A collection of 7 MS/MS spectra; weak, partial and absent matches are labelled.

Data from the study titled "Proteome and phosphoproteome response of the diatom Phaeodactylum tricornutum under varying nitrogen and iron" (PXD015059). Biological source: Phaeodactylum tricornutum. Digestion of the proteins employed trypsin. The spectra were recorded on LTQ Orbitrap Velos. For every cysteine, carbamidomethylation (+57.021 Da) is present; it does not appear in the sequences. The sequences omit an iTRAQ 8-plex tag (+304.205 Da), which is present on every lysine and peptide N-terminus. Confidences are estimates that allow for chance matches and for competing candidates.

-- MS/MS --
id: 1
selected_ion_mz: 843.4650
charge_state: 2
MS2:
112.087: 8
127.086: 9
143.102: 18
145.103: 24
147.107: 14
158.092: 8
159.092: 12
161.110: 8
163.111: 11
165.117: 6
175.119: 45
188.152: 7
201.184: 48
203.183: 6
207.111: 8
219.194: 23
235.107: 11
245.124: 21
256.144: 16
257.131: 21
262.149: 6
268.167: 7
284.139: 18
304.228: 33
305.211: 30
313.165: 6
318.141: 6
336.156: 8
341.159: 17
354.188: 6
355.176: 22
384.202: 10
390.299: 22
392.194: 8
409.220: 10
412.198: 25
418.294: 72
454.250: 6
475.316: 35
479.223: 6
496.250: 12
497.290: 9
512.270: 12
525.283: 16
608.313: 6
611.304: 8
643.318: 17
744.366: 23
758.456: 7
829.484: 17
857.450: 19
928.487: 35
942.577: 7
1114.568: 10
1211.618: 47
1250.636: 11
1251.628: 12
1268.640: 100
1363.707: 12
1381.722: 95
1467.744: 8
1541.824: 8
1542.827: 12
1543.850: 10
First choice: LGPWALTFSFSR, 99%
Mods: only the fixed ones; Formula: C74[13C]7H120N19[15N]O19; Backbone bonds with an ion: 11 of 11; Protein's organism: Phaeodactylum tricornutum
Fragment assignments: {"y1+ +R": 175.119, "y2+ +S": 262.149, "y3+ +F": 409.220, "y4+ +S": 496.250, "y5+ +F": 643.318, "y6+ +T": 744.366, "y7+ +L": 857.450, "y8+ +A": 928.487, "y9+ +W": 1114.568, "y10+ +P": 1211.618, "y11+ +G": 1268.640, "b1+ +L": 418.294, "b2+ +G": 475.316, "b4+ +PW": 758.456, "b5+ +A": 829.484, "b6+ +L": 942.577, "y1-NH3+": 158.092, "y2-NH3+": 245.124, "y3-NH3+": 392.194, "y4-NH3+": 479.223, "y11-H2O+": 1250.636, "y11-NH3+": 1251.628, "a1+": 390.299, "FS-CO internal": 207.111, "FS internal": 235.107, "PW-CO internal": 256.144, "PW internal": 284.139, "TFS internal": 336.156, "GPW internal": 341.159, "PWA internal": 355.176, "GPWA internal": 412.198, "imm. R-NH3": 112.087, "imm. W": 159.092, "intact tag": 305.211}

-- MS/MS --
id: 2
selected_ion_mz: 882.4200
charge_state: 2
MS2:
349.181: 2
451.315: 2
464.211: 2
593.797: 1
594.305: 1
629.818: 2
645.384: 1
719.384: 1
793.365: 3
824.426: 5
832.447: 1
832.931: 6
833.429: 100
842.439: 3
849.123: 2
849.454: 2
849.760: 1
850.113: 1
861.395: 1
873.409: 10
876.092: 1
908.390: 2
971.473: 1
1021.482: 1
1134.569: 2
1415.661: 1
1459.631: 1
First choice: TGS(ph)LLDTLDDSSR, 65% / T(ph)GSLLDTLDDSSR, 30%
These differ only in where the modification sits.
Protein's organism: Phaeodactylum tricornutum
Fragment assignments, taking the likeliest candidate: {"y3+ +SSR": 349.181, "y4+ +D": 464.211, "y7+ +TLD": 793.365, "y8+ +D": 908.390, "y9+ +L": 1021.482, "y10+ +L": 1134.569, "b6+": 971.473, "b10+": 1415.661, "b4-H3PO4+": 645.384, "precursor-H3PO4++": 833.429, "precursor-H2O++": 873.409}

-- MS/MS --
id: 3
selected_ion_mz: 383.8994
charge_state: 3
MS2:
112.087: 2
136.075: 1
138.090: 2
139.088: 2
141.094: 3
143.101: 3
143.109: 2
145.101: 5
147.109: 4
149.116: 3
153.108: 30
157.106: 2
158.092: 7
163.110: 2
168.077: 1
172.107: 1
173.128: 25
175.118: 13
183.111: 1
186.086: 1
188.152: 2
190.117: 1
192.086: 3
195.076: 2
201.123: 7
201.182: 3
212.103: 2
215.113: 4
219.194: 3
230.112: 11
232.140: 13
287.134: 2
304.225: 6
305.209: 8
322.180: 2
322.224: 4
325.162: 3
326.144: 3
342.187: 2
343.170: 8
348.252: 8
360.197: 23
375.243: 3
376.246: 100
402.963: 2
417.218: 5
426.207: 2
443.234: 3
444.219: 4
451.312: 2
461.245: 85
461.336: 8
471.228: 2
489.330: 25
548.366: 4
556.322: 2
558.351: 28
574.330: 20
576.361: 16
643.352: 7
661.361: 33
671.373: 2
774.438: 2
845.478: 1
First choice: ALSITQGR, 99%
Mods: only the fixed ones; Formula: C42[13C]7H88N15[15N]O15; Backbone bonds with an ion: 7 of 7; Protein's organism: Phaeodactylum tricornutum
Fragment assignments: {"y1+ +R": 175.118, "y2+ +G": 232.140, "y3+ +Q": 360.197, "y4+ +T": 461.245, "y5+ +I": 574.330, "y6+ +S": 661.361, "y7+ +L": 774.438, "b1+ +A": 376.246, "b2+ +L": 489.330, "b3+ +S": 576.361, "y1-H2O+": 157.106, "y1-NH3+": 158.092, "y2-NH3+": 215.113, "y3-H2O+": 342.187, "y3-NH3+": 343.170, "y4-H2O+": 443.234, "y4-NH3+": 444.219, "y5-H2O+": 556.322, "y6-H2O+": 643.352, "y6-H2O++": 322.180, "b3-H2O+": 558.351, "a1+": 348.252, "a2+": 461.336, "a3+": 548.366, "LS-CO internal": 173.128, "LS-H2O internal": 183.111, "QG internal": 186.086, "LS internal": 201.123, "TQ-H2O internal": 212.103, "TQ internal": 230.112, "TQG internal": 287.134, "imm. R-NH3": 112.087, "intact tag": 305.209}

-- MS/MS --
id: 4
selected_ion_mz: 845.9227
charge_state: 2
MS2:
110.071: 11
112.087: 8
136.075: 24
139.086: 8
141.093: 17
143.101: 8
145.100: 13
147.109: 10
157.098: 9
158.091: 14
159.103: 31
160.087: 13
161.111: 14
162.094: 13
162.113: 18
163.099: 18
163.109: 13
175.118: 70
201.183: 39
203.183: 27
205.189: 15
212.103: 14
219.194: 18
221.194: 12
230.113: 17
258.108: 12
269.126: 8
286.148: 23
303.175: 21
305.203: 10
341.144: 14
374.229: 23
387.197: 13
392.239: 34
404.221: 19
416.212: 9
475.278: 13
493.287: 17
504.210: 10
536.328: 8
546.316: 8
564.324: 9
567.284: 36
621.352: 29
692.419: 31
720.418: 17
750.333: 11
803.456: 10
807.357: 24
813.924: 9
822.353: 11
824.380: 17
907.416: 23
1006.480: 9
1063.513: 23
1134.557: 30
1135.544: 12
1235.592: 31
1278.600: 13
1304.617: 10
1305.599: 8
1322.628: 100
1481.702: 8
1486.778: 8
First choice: STAGVM(ox)QEYTQR, 99%
Mods: oxidation on M6; Formula: C63[13C]7H115N20[15N]O25S; Backbone bonds with an ion: 10 of 11; Protein's organism: Phaeodactylum tricornutum
Fragment assignments: {"y1+ +R": 175.118, "y2+ +Q": 303.175, "y3+ +T": 404.221, "y4+ +Y": 567.284, "y6+ +QE": 824.380, "b1+ +S": 392.239, "b2+ +T": 493.287, "b3+ +A": 564.324, "b4+ +G": 621.352, "b5+ +V": 720.418, "y1-NH3+": 158.091, "y2-NH3+": 286.148, "y3-NH3+": 387.197, "y6-NH3+": 807.357, "y7-CH4SO+": 907.416, "y8-CH4SO+": 1006.480, "y9-CH4SO+": 1063.513, "y11-CH4SO+": 1235.592, "b2-H2O+": 475.278, "b3-H2O+": 546.316, "a3+": 536.328, "a5+": 692.419, "TAG-H2O internal": 212.103, "TAG internal": 230.113, "VM(ox)QE internal": 504.210, "imm. R-NH3": 112.087, "imm. Y": 136.075}

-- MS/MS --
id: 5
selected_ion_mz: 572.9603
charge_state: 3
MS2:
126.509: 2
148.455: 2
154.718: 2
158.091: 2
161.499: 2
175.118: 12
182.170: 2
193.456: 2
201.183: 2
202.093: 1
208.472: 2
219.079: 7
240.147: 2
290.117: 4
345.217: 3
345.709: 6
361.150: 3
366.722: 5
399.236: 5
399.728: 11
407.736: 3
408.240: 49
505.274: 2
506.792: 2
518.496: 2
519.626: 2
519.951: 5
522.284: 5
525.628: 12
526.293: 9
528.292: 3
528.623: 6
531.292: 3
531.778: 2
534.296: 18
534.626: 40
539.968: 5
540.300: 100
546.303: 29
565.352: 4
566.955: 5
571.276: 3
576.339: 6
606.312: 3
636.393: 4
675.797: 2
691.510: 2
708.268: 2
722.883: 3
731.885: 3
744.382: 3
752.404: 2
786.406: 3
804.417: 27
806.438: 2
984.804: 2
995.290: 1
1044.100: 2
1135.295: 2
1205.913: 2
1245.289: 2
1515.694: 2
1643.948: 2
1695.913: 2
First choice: RDRT(ph)PTTAASTR, 99%
Mods: phosphorylation on T4; Formula: C59[13C]7H118N24[15N]O26P; Backbone bonds with an ion: 6 of 11; Protein's organism: Phaeodactylum tricornutum
Fragment assignments: {"y1+ +R": 175.118, "y5+": 505.274, "y6+ +T": 606.312, "y8+ +PT": 804.417, "y10++ +RT(ph)": 571.276, "b2+ +RD": 576.339, "b3++ +R": 366.722, "y1-NH3+": 158.091, "y8-H2O+": 786.406, "y10-H3PO4++": 522.284, "b4-H3PO4++": 408.240, "b11-H3PO4++": 722.883, "precursor-H3PO4+++": 540.300, "precursor-H2O+++": 566.955}

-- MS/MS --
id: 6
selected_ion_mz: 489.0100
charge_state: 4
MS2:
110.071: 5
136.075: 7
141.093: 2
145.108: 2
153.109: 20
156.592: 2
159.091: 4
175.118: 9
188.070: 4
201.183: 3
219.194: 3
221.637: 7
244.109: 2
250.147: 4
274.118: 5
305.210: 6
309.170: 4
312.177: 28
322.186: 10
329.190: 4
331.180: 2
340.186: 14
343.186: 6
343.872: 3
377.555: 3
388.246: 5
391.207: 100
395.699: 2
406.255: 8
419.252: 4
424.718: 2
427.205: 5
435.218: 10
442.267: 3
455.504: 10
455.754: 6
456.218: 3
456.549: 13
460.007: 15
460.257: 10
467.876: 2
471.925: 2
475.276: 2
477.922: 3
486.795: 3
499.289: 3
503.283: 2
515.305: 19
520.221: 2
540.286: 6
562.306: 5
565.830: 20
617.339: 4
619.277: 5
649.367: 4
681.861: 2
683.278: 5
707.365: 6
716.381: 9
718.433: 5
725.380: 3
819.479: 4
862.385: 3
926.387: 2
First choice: TS(ph)SYTGKIDHR, 45% / TSS(ph)YTGKIDHR, 35% / none of these, 20%
These differ only in where the modification sits.
Fragment assignments, taking the likeliest candidate: {"y1+ +R": 175.118, "y2+ +H": 312.177, "y2++": 156.592, "y3+ +D": 427.205, "y4+ +I": 540.286, "y5++ +K": 486.795, "y6++ +G": 515.305, "y6+++": 343.872, "y7++ +T": 565.830, "y7+++": 377.555, "b1+ +T": 406.255, "b7++": 707.365, "b2-H3PO4+": 475.276, "b3-H3PO4+": 562.306, "b4-H3PO4+": 725.380, "GKID internal": 718.433, "imm. H": 110.071, "imm. Y": 136.075, "intact tag": 305.210}

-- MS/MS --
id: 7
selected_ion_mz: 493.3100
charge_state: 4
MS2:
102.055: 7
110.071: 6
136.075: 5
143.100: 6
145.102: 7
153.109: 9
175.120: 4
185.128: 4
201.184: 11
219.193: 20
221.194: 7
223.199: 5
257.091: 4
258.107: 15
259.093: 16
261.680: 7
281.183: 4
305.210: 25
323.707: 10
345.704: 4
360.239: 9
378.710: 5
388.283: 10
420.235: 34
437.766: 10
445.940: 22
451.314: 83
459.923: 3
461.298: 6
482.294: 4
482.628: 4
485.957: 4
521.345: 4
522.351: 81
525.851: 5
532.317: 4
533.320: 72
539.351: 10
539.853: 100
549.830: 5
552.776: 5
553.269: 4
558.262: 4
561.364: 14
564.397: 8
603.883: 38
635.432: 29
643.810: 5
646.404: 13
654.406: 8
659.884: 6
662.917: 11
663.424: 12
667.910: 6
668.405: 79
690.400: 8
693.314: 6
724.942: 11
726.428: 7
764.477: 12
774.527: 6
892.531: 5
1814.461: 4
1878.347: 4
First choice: DILKQELAK, 90%
Mods: only the fixed ones; Formula: C68[13C]21H156N21[15N]3O24; Backbone bonds with an ion: 8 of 8; Protein's organism: Phaeodactylum tricornutum
Fragment assignments: {"y1+ +K": 451.314, "y2+ +A": 522.351, "y2++": 261.680, "y3+ +L": 635.432, "y4+ +E": 764.477, "y5+ +Q": 892.531, "y6++ +K": 662.917, "b1+ +D": 420.235, "b2+ +I": 533.320, "b3+ +L": 646.404, "b4++ +K": 539.853, "b5++ +Q": 603.883, "b6++ +E": 668.405, "b7++ +L": 724.942, "y5-H2O++": 437.766, "y6-NH3++": 654.406, "b6-NH3++": 659.884, "LA internal": 185.128, "QE internal": 258.107, "KQ internal": 561.364, "KQE internal": 690.400, "imm. E": 102.055, "intact tag": 305.210, "y6++ iso1": 663.424}